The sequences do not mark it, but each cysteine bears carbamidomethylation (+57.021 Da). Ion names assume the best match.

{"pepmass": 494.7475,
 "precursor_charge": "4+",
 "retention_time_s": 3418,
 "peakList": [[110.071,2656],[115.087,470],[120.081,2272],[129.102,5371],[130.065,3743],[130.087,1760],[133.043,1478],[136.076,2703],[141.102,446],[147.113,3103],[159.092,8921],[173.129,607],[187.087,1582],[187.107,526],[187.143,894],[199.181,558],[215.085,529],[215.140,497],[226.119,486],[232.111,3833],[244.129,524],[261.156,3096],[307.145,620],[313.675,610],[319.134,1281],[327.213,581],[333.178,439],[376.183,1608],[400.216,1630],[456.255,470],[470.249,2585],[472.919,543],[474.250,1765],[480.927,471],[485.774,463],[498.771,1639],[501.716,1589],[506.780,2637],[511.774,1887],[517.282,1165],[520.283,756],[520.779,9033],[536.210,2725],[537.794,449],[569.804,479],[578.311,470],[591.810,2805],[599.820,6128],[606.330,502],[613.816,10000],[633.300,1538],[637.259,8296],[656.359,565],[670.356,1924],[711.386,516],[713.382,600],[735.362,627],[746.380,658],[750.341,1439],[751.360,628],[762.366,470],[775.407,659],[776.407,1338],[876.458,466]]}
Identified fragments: 129.102: y1-H2O, 130.087: y1-NH3, 133.043: immonium C(cam), 147.113: y1, 159.092: immonium W, 187.143: internal-IT-CO, 215.140: internal-IT, 244.129: y2-NH3, 261.156: y2, 319.134: y5(2+), 376.183: y3, 470.249: b8(2+), 480.927: b12(3+), 511.774: b9-H2O(2+), 520.779: b9(2+), 536.210: y4, 613.816: b10(2+), 637.259: y5, 670.356: b11(2+), 750.341: y6
Candidate sequences: {"RLARPSEETWITCDNK": "99%"}
Modified residues: only the fixed ones | Elemental formula: C83H134N26O28S | Error: +1.4 ppm | Intensity explained: 55%

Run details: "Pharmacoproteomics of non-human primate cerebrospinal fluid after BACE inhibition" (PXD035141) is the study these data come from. Sample origin: Macaca mulatta. The protease used was trypsin. Fragmentation was carried out by HCD, with Q Exactive as the instrument.